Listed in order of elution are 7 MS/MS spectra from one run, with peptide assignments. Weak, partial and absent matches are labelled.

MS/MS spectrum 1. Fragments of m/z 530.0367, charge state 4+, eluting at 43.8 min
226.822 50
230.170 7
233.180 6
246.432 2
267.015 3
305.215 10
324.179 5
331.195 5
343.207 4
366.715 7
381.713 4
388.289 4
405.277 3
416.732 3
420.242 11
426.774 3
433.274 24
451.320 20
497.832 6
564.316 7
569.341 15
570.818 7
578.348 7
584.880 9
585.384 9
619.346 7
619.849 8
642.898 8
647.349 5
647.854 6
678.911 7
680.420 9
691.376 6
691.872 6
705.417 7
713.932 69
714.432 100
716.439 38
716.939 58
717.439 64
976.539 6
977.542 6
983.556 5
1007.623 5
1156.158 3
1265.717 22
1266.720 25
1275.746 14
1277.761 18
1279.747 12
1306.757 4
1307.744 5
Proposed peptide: [+304.2071]-QMTASGPDYSK[+304.2071]PAR
Probability correct: 90%
Share of listed intensity explained: 12%
Bonds covered: 7 of 13
Peak assignments:
226.822 50 unknown
230.170 7 unknown
233.180 6 unknown
246.432 2 unknown
267.015 3 unknown
305.215 10 cleaved tag
324.179 5 unknown
331.195 5 unknown
343.207 4 y3+
366.715 7 unknown
381.713 4 unknown
388.289 4 unknown
405.277 3 a1+
416.732 3 unknown
420.242 11 unknown
426.774 3 unknown
433.274 24 b1+
451.320 20 unknown
497.832 6 unknown
564.316 7 b2+
569.341 15 unknown
570.818 7 y7++
578.348 7 unknown
584.880 9 unknown
585.384 9 unknown
619.346 7 y8++
619.849 8 y8++ isotope
642.898 8 unknown
647.349 5 b3-H2O+
647.854 6 y9++
678.911 7 unknown
680.420 9 unknown
691.376 6 y10++
691.872 6 y10++ isotope
705.417 7 unknown
713.932 69 unknown
714.432 100 unknown
716.439 38 unknown
716.939 58 unknown
717.439 64 unknown
976.539 6 unknown
977.542 6 unknown
983.556 5 unknown
1007.623 5 unknown
1156.158 3 unknown
1265.717 22 unknown
1266.720 25 unknown
1275.746 14 unknown
1277.761 18 unknown
1279.747 12 unknown
1306.757 4 unknown
1307.744 5 unknown

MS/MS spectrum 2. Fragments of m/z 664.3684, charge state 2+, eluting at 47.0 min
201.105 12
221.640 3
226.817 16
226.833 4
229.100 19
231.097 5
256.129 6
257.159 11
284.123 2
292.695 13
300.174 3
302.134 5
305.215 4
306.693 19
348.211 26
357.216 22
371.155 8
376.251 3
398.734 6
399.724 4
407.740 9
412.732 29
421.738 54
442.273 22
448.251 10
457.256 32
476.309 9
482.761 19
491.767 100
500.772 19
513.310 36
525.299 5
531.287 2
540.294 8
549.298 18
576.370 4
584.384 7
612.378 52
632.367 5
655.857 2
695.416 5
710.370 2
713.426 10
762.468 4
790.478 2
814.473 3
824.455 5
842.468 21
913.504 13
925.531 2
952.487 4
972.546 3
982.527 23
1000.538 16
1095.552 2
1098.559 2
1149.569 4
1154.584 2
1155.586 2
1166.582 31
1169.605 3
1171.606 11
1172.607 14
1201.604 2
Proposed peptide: [+304.2071]-ASLSVYNNR
Probability correct: 90%
Share of listed intensity explained: 3%
Bonds covered: 4 of 8
Peak assignments:
201.105 12 unknown
221.640 3 unknown
226.817 16 unknown
226.833 4 unknown
229.100 19 unknown
231.097 5 unknown
256.129 6 unknown
257.159 11 unknown
284.123 2 unknown
292.695 13 unknown
300.174 3 unknown
302.134 5 unknown
305.215 4 cleaved tag
306.693 19 unknown
348.211 26 unknown
357.216 22 unknown
371.155 8 unknown
376.251 3 b1+
398.734 6 unknown
399.724 4 unknown
407.740 9 unknown
412.732 29 unknown
421.738 54 unknown
442.273 22 unknown
448.251 10 unknown
457.256 32 unknown
476.309 9 unknown
482.761 19 unknown
491.767 100 unknown
500.772 19 unknown
513.310 36 unknown
525.299 5 unknown
531.287 2 unknown
540.294 8 unknown
549.298 18 unknown
576.370 4 b3+
584.384 7 unknown
612.378 52 unknown
632.367 5 unknown
655.857 2 parent-NH3++
695.416 5 unknown
710.370 2 unknown
713.426 10 unknown
762.468 4 b5+
790.478 2 unknown
814.473 3 unknown
824.455 5 unknown
842.468 21 unknown
913.504 13 unknown
925.531 2 b6+
952.487 4 y8+
972.546 3 unknown
982.527 23 unknown
1000.538 16 unknown
1095.552 2 unknown
1098.559 2 unknown
1149.569 4 unknown
1154.584 2 unknown
1155.586 2 unknown
1166.582 31 unknown
1169.605 3 unknown
1171.606 11 unknown
1172.607 14 unknown
1201.604 2 unknown

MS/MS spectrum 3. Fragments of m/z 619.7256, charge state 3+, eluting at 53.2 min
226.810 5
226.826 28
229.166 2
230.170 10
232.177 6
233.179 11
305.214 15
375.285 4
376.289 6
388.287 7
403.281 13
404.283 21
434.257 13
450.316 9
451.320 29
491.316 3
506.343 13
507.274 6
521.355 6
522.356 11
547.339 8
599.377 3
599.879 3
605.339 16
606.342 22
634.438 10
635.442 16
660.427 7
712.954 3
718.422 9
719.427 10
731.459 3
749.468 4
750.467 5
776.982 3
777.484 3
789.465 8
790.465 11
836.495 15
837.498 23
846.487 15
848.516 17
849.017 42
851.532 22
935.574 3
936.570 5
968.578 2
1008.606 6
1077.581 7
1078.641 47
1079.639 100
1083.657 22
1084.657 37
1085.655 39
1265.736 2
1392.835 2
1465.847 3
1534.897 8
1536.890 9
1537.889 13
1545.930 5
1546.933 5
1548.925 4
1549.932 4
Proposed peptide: [+304.2071]-EIIADGAK[+304.2071]K[+304.2071]
Probability correct: 90%
Share of listed intensity explained: 13%
Bonds covered: 6 of 8
Peak assignments:
226.810 5 unknown
226.826 28 unknown
229.166 2 unknown
230.170 10 unknown
232.177 6 unknown
233.179 11 unknown
305.214 15 cleaved tag
375.285 4 unknown
376.289 6 unknown
388.287 7 unknown
403.281 13 unknown
404.283 21 unknown
434.257 13 b1+
450.316 9 unknown
451.320 29 y1+
491.316 3 unknown
506.343 13 y4++
507.274 6 unknown
521.355 6 unknown
522.356 11 unknown
547.339 8 b2+
599.377 3 y6++
599.879 3 y6++ isotope
605.339 16 unknown
606.342 22 unknown
634.438 10 unknown
635.442 16 unknown
660.427 7 b3+
712.954 3 unknown
718.422 9 unknown
719.427 10 unknown
731.459 3 b4+
749.468 4 unknown
750.467 5 unknown
776.982 3 unknown
777.484 3 unknown
789.465 8 unknown
790.465 11 unknown
836.495 15 unknown
837.498 23 unknown
846.487 15 b5+
848.516 17 unknown
849.017 42 unknown
851.532 22 unknown
935.574 3 unknown
936.570 5 unknown
968.578 2 unknown
1008.606 6 unknown
1077.581 7 unknown
1078.641 47 unknown
1079.639 100 unknown
1083.657 22 unknown
1084.657 37 unknown
1085.655 39 unknown
1265.736 2 unknown
1392.835 2 unknown
1465.847 3 unknown
1534.897 8 unknown
1536.890 9 unknown
1537.889 13 unknown
1545.930 5 unknown
1546.933 5 unknown
1548.925 4 unknown
1549.932 4 unknown

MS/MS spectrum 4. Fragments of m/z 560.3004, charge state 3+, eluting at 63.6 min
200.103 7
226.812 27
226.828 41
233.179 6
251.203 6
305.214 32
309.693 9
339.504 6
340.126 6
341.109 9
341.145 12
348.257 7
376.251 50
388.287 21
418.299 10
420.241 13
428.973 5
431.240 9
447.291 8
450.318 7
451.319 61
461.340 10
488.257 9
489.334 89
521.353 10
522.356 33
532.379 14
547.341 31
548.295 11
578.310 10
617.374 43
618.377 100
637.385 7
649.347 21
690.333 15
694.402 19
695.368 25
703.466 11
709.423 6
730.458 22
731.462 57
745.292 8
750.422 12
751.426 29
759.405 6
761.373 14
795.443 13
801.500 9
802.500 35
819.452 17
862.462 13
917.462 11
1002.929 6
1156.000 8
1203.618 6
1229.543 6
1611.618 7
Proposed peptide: [+304.2071]-DGTALGVAMANAAGR
Probability correct: 90%
Share of listed intensity explained: 13%
Bonds covered: 8 of 14
Peak assignments:
200.103 7 unknown
226.812 27 unknown
226.828 41 unknown
233.179 6 unknown
251.203 6 unknown
305.214 32 cleaved tag
309.693 9 unknown
339.504 6 unknown
340.126 6 unknown
341.109 9 unknown
341.145 12 unknown
348.257 7 unknown
376.251 50 unknown
388.287 21 unknown
418.299 10 unknown
420.241 13 b1+
428.973 5 unknown
431.240 9 unknown
447.291 8 unknown
450.318 7 unknown
451.319 61 unknown
461.340 10 unknown
488.257 9 y5+
489.334 89 unknown
521.353 10 unknown
522.356 33 unknown
532.379 14 unknown
547.341 31 unknown
548.295 11 unknown
578.310 10 b3+
617.374 43 unknown
618.377 100 unknown
637.385 7 unknown
649.347 21 b4+
690.333 15 y7+
694.402 19 unknown
695.368 25 unknown
703.466 11 unknown
709.423 6 unknown
730.458 22 unknown
731.462 57 unknown
745.292 8 unknown
750.422 12 unknown
751.426 29 unknown
759.405 6 unknown
761.373 14 y8+
795.443 13 unknown
801.500 9 unknown
802.500 35 unknown
819.452 17 b6+
862.462 13 unknown
917.462 11 y10+
1002.929 6 unknown
1156.000 8 unknown
1203.618 6 unknown
1229.543 6 unknown
1611.618 7 unknown
Likely also present: [+304.2071]-LEALAQGGDAK[+304.2071] (3+, m/z 561.00): 451.319 is y1+ | 522.356 is y2+ | 547.341 is b2+ | 618.377 is b3+ | 637.385 is y3+ | 694.402 is y4+ | 731.462 is b4+ | 751.426 is y5+ | 802.500 is b5+

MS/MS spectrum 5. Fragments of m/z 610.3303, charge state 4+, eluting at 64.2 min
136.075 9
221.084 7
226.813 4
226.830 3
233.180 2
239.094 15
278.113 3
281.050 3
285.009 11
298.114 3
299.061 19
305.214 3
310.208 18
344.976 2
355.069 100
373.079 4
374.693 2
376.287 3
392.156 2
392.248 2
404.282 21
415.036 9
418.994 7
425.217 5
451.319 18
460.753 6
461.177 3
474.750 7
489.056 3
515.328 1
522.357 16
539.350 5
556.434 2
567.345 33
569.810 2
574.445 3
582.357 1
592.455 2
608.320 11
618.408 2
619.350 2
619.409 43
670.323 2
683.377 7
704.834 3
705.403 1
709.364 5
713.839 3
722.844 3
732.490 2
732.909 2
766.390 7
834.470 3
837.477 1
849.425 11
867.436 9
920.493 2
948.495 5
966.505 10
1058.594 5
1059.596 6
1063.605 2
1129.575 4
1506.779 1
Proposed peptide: [+304.2071]-STDTGTVYNNSVYIPAK[+304.2071]
Probability correct: 99%
Share of listed intensity explained: 34%
Bonds covered: 11 of 16
Peak assignments:
136.075 9 Y immonium
221.084 7 unknown
226.813 4 unknown
226.830 3 unknown
233.180 2 unknown
239.094 15 unknown
278.113 3 unknown
281.050 3 unknown
285.009 11 unknown
298.114 3 unknown
299.061 19 unknown
305.214 3 cleaved tag
310.208 18 y3++
344.976 2 unknown
355.069 100 unknown
373.079 4 unknown
374.693 2 unknown
376.287 3 unknown
392.156 2 int(YNN)
392.248 2 b1+
404.282 21 unknown
415.036 9 unknown
418.994 7 unknown
425.217 5 unknown
451.319 18 y1+
460.753 6 unknown
461.177 3 unknown
474.750 7 unknown
489.056 3 unknown
515.328 1 unknown
522.357 16 y2+
539.350 5 unknown
556.434 2 unknown
567.345 33 unknown
569.810 2 unknown
574.445 3 unknown
582.357 1 unknown
592.455 2 unknown
608.320 11 b3+
618.408 2 unknown
619.350 2 unknown
619.409 43 y3+
670.323 2 unknown
683.377 7 unknown
704.834 3 unknown
705.403 1 unknown
709.364 5 b4+
713.839 3 unknown
722.844 3 unknown
732.490 2 y4+
732.909 2 unknown
766.390 7 b5+
834.470 3 unknown
837.477 1 unknown
849.425 11 b6-H2O+
867.436 9 b6+
920.493 2 unknown
948.495 5 b7-H2O+
966.505 10 b7+
1058.594 5 unknown
1059.596 6 unknown
1063.605 2 unknown
1129.575 4 b8+
1506.779 1 unknown

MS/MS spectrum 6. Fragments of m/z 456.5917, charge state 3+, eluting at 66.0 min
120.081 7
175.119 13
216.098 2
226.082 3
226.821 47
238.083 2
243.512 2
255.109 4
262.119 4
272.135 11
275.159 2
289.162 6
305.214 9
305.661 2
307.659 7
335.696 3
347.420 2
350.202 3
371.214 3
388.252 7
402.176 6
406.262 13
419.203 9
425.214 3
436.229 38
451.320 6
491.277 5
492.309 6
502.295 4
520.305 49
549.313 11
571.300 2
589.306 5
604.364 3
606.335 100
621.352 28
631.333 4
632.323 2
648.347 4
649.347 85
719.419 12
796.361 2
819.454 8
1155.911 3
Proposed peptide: [+304.2071]-TNELGLFNR
Probability correct: 65%
Not ruled out: [+304.2071]-TNELGIFNR (35%)
Peak assignments (best match):
120.081 7 F immonium
175.119 13 y1+
216.098 2 unknown
226.082 3 unknown
226.821 47 unknown
238.083 2 unknown
243.512 2 unknown
255.109 4 unknown
262.119 4 int(FN)
272.135 11 y2-NH3+
275.159 2 y4++
289.162 6 y2+
305.214 9 cleaved tag
305.661 2 unknown
307.659 7 unknown
335.696 3 unknown
347.420 2 unknown
350.202 3 unknown
371.214 3 unknown
388.252 7 unknown
402.176 6 unknown
406.262 13 b1+
419.203 9 y3-NH3+
425.214 3 unknown
436.229 38 y3+
451.320 6 unknown
491.277 5 unknown
492.309 6 a2+
502.295 4 b2-H2O+
520.305 49 b2+
549.313 11 y4+
571.300 2 unknown
589.306 5 y5-NH3+
604.364 3 unknown
606.335 100 y5+
621.352 28 a3+
631.333 4 b3-H2O+
632.323 2 b3-NH3+
648.347 4 unknown
649.347 85 b3+
719.419 12 y6+
796.361 2 unknown
819.454 8 b5+
1155.911 3 unknown

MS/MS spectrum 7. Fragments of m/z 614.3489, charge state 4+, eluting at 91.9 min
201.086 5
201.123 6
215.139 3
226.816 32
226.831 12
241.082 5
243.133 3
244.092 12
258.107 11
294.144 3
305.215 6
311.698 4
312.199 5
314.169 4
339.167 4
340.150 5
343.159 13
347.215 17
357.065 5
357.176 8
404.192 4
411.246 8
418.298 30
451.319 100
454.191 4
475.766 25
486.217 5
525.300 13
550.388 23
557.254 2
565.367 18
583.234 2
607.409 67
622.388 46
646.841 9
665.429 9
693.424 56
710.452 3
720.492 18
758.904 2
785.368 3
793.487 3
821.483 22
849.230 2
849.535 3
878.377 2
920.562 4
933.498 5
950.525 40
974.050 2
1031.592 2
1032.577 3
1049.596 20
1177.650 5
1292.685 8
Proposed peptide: [+304.2071]-IFGAQEVQDIEAELGVK[+304.2071]
Probability correct: 99%
Share of listed intensity explained: 76%
Bonds covered: 14 of 16
Peak assignments:
201.086 5 int(EA)
201.123 6 unknown
215.139 3 int(IE-CO)
226.816 32 unknown
226.831 12 unknown
241.082 5 unknown
243.133 3 int(IE)
244.092 12 int(QD)
258.107 11 int(QE)
294.144 3 unknown
305.215 6 cleaved tag
311.698 4 unknown
312.199 5 unknown
314.169 4 int(IEA)
339.167 4 int(QEV-H2O)
340.150 5 unknown
343.159 13 int(VQD)
347.215 17 unknown
357.065 5 unknown
357.176 8 int(QEV)
404.192 4 int(FGAQ)
411.246 8 unknown
418.298 30 b1+
451.319 100 y1+
454.191 4 unknown
475.766 25 unknown
486.217 5 int(QDIE)
525.300 13 unknown
550.388 23 y2+
557.254 2 unknown
565.367 18 b2+
583.234 2 unknown
607.409 67 y3+
622.388 46 b3+
646.841 9 unknown
665.429 9 a4+
693.424 56 b4+
710.452 3 unknown
720.492 18 y4+
758.904 2 unknown
785.368 3 unknown
793.487 3 a5+
821.483 22 b5+
849.230 2 unknown
849.535 3 y5+
878.377 2 unknown
920.562 4 unknown
933.498 5 b6-NH3+
950.525 40 b6+
974.050 2 unknown
1031.592 2 b7-H2O+
1032.577 3 unknown
1049.596 20 b7+
1177.650 5 b8+
1292.685 8 b9+

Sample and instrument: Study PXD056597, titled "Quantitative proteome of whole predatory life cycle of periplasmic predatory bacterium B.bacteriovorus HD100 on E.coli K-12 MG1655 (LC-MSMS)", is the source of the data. Sample: Bdellovibrio bacteriovorus HD100. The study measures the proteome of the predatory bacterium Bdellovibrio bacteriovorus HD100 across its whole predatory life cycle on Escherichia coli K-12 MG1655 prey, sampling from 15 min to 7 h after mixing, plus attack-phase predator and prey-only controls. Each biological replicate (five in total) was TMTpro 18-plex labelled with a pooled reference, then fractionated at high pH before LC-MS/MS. Experimental condition: strain: HD100 and K-12 MG1655; material: cell pellet; genotype: wild type; medium: Ca/HEPES buffer. The peptides result from digestion with trypsin. The instrument was Orbitrap Fusion Lumos.